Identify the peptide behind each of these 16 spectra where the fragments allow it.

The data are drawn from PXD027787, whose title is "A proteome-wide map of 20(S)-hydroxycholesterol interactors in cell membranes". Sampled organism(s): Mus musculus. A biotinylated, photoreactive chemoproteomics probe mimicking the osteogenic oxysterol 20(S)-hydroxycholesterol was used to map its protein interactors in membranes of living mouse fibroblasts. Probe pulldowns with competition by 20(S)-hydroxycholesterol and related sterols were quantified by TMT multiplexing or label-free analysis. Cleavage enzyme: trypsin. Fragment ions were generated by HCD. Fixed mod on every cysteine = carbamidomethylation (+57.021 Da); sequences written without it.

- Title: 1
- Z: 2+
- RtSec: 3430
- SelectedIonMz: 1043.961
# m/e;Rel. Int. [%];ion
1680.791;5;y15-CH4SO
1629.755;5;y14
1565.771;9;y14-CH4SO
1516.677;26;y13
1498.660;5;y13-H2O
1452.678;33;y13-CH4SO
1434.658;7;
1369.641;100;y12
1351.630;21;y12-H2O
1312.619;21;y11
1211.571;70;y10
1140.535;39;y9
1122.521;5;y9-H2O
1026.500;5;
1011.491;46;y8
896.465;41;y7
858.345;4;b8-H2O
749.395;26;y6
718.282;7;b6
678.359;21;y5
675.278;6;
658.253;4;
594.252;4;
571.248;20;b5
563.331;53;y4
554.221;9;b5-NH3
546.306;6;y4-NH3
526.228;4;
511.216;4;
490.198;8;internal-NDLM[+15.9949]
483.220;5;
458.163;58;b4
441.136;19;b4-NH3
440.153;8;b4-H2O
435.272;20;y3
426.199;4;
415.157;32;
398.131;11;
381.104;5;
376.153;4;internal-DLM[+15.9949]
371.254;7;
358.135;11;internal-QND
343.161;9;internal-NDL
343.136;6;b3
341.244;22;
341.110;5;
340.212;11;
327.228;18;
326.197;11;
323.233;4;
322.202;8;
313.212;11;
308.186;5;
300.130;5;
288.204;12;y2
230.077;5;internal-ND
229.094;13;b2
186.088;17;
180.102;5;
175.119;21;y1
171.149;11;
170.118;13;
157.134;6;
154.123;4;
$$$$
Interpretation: [+43.0058]-GQNDLM[+15.9949]GTAEDFADQFLR, 50%

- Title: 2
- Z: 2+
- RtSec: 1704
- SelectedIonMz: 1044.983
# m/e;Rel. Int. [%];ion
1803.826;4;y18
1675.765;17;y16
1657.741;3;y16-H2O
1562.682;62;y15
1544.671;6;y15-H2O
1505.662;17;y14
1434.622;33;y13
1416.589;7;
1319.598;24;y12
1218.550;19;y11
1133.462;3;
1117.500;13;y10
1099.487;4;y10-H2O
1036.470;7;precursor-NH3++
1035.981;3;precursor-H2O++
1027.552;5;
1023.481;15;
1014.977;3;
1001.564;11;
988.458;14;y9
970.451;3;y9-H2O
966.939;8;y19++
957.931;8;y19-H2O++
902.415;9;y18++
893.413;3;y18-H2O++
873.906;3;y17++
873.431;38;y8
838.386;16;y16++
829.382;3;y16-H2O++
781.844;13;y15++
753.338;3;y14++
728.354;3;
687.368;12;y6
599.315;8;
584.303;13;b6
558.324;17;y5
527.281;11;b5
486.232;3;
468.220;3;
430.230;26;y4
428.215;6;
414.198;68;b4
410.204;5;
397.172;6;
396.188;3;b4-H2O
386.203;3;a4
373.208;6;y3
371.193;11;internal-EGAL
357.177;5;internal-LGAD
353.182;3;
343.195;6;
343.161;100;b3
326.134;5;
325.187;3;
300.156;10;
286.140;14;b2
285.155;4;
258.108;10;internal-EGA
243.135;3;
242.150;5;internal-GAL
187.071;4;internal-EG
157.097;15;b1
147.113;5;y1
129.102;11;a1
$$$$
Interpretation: [+43.0058]-LEGALGADTTEDGEEKGPEK, 85%

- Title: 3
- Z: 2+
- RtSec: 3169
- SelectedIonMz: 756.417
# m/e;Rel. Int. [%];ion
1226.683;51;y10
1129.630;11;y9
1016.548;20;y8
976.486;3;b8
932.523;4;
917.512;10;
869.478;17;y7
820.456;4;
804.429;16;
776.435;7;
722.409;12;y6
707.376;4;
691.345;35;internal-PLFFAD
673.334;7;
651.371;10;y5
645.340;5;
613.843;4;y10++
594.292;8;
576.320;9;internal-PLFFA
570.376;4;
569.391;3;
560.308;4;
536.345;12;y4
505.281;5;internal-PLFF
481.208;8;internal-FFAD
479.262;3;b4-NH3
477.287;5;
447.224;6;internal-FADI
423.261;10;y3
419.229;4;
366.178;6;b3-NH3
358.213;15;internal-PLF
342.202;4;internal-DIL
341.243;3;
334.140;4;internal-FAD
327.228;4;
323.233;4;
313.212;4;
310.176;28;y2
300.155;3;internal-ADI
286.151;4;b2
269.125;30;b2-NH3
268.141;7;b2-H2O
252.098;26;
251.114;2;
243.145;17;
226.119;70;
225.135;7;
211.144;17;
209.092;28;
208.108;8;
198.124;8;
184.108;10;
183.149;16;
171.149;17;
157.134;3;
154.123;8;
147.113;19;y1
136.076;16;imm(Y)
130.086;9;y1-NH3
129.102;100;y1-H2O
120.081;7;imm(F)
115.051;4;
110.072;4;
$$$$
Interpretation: [+43.0058]-NKPLFFADILYK, 85%

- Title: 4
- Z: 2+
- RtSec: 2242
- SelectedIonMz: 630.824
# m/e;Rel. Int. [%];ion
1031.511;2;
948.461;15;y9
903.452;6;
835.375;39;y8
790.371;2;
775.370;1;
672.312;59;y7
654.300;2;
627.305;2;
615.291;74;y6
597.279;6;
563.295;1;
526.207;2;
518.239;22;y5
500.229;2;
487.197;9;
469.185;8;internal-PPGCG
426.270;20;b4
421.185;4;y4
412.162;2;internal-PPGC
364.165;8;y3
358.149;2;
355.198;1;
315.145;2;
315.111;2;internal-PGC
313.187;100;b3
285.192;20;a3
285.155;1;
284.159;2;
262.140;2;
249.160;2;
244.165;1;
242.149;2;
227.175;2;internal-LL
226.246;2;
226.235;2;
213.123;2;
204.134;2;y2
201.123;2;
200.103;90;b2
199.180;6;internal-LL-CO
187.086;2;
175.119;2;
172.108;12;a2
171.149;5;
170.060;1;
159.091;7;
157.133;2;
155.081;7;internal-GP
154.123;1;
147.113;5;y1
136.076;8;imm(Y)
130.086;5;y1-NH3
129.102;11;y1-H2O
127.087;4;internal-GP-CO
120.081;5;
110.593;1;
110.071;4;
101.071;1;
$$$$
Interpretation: [+43.0058]-GVLLYGPPGCGK, 90%

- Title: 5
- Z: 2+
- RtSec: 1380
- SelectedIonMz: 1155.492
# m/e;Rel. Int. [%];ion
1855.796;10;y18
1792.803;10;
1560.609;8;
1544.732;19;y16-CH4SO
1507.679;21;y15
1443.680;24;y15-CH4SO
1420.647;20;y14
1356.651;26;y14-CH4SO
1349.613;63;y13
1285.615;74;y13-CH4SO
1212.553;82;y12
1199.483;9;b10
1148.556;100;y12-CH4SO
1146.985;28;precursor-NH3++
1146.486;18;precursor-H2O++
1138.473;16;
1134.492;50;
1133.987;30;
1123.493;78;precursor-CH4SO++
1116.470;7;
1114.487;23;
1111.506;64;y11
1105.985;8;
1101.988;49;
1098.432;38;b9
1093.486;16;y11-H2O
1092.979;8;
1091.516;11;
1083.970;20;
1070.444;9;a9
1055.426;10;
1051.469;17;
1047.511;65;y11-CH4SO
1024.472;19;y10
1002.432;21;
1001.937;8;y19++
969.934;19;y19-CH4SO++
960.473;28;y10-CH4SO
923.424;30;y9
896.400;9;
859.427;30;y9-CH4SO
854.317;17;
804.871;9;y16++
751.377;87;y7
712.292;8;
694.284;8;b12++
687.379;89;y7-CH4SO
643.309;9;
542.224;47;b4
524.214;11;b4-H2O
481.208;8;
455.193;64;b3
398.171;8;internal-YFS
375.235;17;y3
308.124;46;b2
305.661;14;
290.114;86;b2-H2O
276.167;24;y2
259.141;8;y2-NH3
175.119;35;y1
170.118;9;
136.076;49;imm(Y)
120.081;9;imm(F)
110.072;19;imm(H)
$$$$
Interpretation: [+43.0058]-TYFSCTSAHTSTGDGTAM[+15.9949]VTR, 90%

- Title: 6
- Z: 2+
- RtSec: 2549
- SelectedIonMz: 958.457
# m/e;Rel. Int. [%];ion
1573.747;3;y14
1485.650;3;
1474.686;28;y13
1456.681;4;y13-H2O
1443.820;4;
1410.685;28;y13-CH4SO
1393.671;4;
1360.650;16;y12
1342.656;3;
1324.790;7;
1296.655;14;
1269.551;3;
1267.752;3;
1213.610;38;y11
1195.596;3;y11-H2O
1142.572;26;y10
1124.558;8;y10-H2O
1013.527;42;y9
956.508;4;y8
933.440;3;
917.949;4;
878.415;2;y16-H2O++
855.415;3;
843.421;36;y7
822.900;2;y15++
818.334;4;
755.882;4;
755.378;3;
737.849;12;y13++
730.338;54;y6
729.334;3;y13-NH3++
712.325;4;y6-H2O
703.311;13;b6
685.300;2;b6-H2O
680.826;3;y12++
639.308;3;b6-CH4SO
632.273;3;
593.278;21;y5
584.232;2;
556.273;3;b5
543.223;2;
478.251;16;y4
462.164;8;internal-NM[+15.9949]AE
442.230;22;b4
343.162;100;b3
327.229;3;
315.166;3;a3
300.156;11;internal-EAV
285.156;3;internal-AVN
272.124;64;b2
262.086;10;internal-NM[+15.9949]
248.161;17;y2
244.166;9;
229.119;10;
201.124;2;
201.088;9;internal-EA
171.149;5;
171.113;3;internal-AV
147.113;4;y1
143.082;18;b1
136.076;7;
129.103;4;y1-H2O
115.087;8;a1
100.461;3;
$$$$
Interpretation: [+43.0058]-VEAVNM[+15.9949]AEGIIHDTETK, 90%

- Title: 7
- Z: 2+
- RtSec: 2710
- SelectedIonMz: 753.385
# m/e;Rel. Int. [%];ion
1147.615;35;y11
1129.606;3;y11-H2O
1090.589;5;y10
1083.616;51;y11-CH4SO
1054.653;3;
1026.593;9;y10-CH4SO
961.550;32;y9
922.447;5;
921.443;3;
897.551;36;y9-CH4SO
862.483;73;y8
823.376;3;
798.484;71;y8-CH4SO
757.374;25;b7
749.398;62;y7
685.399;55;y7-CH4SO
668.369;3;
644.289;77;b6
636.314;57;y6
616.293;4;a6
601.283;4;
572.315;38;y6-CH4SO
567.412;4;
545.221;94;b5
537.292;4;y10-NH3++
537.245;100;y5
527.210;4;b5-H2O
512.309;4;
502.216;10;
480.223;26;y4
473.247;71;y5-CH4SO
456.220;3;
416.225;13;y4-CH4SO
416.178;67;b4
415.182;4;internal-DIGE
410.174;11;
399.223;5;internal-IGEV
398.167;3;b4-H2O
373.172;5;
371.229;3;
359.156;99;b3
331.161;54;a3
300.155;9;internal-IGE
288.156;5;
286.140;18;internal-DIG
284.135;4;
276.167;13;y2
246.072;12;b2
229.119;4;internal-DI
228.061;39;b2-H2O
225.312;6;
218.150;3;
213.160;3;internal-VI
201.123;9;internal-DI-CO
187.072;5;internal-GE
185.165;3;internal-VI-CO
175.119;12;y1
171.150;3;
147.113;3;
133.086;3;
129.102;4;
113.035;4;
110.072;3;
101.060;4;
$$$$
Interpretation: [+43.0058]-SDIGEVILVGGM[+15.9949]TR, 90%

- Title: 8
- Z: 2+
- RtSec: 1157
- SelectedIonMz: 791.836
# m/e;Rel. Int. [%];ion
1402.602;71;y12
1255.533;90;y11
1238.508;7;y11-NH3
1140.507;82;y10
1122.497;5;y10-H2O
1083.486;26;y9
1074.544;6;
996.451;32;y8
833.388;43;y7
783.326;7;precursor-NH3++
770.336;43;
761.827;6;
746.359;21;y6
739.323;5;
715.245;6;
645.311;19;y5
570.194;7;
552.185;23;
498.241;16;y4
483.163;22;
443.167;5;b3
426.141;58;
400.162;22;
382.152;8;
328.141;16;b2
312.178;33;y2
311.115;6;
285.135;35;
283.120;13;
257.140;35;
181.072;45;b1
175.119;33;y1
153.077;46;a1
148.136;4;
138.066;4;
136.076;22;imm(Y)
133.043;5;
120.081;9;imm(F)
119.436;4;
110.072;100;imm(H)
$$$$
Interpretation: [+43.0058]-HFDGSYSTFGEHR, 90%

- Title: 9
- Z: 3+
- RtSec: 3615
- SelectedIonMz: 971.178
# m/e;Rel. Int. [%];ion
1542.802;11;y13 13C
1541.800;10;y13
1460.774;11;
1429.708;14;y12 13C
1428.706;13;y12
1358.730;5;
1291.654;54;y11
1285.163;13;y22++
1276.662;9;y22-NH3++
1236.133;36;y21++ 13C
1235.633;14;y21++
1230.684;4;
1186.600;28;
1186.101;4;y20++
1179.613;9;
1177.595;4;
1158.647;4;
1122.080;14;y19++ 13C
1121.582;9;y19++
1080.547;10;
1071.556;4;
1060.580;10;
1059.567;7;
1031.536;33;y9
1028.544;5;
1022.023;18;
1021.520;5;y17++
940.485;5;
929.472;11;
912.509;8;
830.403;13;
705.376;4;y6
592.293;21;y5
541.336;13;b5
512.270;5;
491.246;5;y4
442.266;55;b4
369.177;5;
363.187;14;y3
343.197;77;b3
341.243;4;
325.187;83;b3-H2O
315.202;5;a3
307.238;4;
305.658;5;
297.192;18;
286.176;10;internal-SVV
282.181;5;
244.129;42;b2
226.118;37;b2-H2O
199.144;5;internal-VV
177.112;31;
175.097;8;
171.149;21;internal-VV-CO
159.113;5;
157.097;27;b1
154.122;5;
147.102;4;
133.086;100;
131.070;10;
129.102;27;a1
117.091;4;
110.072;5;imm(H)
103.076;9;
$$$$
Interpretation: [+43.0058]-ISVVVETVYTHVLHPYPTQITQSEK, 90%

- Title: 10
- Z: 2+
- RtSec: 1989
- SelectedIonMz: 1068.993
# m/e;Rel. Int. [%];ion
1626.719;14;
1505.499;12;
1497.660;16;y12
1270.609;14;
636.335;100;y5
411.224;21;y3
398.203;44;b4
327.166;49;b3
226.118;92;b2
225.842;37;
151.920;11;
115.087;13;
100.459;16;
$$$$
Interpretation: PQTALEYTFSM[+15.9949]SEPQTYK, 90%

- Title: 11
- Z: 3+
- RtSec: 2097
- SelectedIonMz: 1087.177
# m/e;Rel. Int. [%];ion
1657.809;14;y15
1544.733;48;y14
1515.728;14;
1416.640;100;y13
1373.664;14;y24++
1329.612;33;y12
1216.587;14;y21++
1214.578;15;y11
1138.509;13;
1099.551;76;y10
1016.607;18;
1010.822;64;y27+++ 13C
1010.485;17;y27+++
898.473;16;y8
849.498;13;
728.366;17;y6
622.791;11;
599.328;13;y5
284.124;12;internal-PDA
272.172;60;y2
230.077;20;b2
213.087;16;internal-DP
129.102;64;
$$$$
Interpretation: NDPDAGKEFEQIEQLKSDDSNGIENNVPR at M+1, 90%

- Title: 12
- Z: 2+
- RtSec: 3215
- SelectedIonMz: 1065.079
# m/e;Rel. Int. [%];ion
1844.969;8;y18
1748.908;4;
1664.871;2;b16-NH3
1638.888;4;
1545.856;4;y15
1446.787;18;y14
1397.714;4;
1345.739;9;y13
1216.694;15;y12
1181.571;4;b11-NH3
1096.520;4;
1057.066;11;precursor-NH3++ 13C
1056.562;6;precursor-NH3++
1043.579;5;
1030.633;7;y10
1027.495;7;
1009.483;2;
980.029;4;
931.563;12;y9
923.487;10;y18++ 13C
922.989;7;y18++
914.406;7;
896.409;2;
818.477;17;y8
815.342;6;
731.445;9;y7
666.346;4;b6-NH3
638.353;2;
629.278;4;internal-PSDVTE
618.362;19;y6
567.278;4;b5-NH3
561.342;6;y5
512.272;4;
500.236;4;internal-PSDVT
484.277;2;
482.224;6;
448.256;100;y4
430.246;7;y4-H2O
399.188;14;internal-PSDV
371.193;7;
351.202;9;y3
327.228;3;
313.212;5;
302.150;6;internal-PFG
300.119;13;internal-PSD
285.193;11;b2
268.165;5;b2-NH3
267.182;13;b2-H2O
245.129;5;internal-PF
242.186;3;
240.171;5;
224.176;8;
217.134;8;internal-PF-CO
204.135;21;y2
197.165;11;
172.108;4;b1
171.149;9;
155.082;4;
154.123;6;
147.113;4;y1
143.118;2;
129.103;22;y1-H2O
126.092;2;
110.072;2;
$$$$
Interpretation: [+43.0058]-KLPSDVTEGEVISLGLPFGK, 90%

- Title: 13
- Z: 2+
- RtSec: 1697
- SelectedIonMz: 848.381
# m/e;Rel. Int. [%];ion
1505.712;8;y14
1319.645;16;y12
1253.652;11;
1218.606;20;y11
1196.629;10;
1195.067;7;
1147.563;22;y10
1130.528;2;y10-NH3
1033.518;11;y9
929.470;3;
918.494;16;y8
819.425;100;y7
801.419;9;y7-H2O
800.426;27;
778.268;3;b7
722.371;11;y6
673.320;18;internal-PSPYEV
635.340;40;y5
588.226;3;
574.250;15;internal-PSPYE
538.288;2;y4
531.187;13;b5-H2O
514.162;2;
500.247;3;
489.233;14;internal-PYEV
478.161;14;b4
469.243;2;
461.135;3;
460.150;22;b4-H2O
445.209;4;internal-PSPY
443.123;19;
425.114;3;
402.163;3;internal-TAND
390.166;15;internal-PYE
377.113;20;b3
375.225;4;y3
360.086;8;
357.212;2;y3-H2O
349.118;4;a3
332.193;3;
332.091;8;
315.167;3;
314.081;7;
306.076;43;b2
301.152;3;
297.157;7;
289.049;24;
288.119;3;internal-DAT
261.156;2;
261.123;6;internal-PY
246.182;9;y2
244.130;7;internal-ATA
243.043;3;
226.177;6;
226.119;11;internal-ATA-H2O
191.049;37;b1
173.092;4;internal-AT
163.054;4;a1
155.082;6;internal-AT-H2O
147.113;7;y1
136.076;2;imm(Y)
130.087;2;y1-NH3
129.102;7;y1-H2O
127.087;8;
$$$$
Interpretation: [+43.0058]-M[+15.9949]DATANDVPSPYEVK, 90%

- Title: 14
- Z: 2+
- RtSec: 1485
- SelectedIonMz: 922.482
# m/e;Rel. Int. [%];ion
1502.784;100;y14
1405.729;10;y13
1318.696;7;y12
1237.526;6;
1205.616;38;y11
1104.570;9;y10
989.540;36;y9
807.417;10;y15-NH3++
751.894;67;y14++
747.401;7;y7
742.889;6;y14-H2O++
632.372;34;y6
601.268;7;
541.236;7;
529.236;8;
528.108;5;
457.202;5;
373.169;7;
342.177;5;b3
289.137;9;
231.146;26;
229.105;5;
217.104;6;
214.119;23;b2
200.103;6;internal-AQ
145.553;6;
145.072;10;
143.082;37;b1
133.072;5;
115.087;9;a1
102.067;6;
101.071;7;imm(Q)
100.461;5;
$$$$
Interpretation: [+43.0058]-VAQPSITDNKDGTVTVR, 80%

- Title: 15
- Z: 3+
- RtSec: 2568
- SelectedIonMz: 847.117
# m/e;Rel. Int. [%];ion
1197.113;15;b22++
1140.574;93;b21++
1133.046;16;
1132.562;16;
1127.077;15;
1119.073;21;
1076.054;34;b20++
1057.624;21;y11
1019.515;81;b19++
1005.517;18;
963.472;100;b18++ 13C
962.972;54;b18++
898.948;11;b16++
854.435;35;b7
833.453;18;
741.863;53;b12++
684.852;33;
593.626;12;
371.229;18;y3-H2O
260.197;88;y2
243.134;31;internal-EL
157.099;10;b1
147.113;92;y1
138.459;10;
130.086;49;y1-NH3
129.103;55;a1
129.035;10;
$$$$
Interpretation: [+43.0058]-IVSRPEELREDDVGTGAGLLEIK, 30%

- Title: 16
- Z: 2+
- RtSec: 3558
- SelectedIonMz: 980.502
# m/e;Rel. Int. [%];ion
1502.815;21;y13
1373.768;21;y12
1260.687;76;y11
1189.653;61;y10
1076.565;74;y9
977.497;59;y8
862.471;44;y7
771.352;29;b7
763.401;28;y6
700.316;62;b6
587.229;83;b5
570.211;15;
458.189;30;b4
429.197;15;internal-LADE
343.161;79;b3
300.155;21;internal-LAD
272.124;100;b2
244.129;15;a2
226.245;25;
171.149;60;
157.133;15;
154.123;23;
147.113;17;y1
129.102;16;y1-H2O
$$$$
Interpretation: [+43.0058]-DLADELALVDVMEDKLK, 85%